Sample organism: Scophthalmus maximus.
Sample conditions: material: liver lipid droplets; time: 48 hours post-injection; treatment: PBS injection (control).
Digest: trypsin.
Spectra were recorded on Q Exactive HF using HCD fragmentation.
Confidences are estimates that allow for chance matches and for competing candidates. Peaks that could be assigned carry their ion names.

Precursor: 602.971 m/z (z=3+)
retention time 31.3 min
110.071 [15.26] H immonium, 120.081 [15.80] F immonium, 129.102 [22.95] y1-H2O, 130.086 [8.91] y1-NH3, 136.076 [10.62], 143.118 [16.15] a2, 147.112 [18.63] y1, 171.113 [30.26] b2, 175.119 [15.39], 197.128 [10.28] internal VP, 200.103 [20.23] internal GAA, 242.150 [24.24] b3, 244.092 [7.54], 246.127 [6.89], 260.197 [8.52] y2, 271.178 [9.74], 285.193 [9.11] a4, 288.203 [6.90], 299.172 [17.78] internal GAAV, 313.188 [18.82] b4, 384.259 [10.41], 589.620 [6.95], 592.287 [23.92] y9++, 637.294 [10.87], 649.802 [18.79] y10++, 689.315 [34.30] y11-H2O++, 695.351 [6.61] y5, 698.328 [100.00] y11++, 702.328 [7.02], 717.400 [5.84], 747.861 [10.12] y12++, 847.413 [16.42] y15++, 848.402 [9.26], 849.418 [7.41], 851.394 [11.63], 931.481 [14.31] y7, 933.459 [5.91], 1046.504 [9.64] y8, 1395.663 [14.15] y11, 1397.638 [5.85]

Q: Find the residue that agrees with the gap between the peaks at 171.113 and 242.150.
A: Gap of 71.037 observed, consistent with residue mass 71.037 for alanine (A).

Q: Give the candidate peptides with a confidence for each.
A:
- LGAAVPDHDHVC(+57.02)QFLK 99%

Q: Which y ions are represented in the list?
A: y1, y2, y5, y7, y8, y9, y10, y11, y12 and y15.

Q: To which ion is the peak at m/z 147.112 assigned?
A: The signal at m/z 147.112 corresponds to y1, namely the last residue (K), charge 1+.

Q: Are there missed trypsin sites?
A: Missed sites: 0.